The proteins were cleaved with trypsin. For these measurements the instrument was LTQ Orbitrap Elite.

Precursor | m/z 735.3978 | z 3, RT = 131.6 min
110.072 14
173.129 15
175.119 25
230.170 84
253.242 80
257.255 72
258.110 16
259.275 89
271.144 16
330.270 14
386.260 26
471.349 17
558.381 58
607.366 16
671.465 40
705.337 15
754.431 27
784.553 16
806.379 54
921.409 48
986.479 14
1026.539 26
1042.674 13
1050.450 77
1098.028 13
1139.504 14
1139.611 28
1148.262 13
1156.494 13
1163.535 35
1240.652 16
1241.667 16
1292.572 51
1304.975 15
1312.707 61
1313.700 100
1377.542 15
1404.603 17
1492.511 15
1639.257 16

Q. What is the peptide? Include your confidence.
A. LSIK[+229.1629]IQELEDTC[+57.0215]EQLR
Certainty: strong
Lower-ranked matches: none

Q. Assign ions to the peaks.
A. 230.170 tag ion; 1050.450 y8; 558.381 int(SIK[+229.1629]); 806.379 y6; 1292.572 y10; 921.409 y7; 671.465 b4; 1163.535 y9; 175.119 y1; 784.553 b5; 173.129 a2; 705.337 y5

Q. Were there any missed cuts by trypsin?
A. 1, C-terminal to K4.

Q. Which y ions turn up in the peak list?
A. y1, y5, y6, y7, y8, y9 and y10.

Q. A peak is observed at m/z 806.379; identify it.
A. The peak at m/z 806.379 belongs to y6, i.e. the last 6 residues (TCEQLR), charge 1+.

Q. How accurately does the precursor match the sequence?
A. Expected m/z 735.3980; deviation -0.3 ppm.